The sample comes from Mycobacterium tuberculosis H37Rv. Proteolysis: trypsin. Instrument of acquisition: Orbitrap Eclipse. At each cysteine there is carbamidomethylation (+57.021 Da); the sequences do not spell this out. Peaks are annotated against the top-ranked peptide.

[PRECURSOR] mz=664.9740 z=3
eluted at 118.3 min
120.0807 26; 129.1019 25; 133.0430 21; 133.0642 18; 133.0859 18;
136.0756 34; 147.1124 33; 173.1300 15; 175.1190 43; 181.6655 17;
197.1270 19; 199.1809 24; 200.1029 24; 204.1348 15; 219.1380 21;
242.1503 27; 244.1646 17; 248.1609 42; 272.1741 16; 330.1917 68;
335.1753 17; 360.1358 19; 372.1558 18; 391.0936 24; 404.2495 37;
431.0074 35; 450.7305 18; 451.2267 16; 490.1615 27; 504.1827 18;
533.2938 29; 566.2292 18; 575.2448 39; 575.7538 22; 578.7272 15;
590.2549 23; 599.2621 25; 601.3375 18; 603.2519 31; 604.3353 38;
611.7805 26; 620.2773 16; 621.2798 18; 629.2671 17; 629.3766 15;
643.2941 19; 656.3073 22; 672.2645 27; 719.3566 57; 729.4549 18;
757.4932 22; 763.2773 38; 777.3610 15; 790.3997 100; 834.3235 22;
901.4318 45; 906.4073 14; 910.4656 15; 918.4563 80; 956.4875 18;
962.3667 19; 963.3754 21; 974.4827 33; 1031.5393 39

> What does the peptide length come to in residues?
It contains 18 residues.

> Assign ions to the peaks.
y1 at 147.1124, y2 at 248.1609, y4 at 404.2495, y5 at 533.2938, y6 at 604.3353, y7 at 719.3566, y8 at 790.3997, y9 at 918.4563, y10 at 1031.5393, b4 at 490.1615, b5 at 603.2519, b6 at 763.2773, b7 at 834.3235, b8 at 962.3667, y1-H2O at 129.1019, y9-NH3 at 901.4318, y9-H2O++ at 450.7305, int CAQ at 360.1358, int CDD at 391.0936, C(cam) immonium at 133.0430, b8 M+1 at 963.3754

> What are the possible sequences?
VCDDLCAQLQADAEGVTK
Confidence: 99%

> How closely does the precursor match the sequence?
m/z (calc) = 664.9716; error = +3.7 ppm.

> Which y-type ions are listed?
y1, y2, y4, y5, y6, y7, y8, y9 and y10.

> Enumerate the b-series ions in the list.
b4, b5, b6, b7 and b8.

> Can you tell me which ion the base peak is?
That peak, m/z 790.3997, is y8: the last 8 residues (ADAEGVTK), charge 1+.